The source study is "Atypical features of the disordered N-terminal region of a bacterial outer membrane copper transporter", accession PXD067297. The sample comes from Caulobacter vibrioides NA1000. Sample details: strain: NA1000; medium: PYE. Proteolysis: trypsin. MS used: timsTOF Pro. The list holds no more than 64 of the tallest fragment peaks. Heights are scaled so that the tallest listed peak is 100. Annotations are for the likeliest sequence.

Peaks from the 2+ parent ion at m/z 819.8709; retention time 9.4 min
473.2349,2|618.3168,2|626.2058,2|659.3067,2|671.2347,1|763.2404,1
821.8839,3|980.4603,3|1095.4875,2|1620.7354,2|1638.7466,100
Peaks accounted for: 980.4603 -> y10, 1095.4875 -> y11 +D, 473.2349 -> b4, 659.3067 -> b6 +AD, 1638.7466 -> precursor
Putative peptide: TGK[Carbamidomethyl]EADGYQNAGASGR
Estimated probability: 0.35
Neutral mass: 1637.727 Da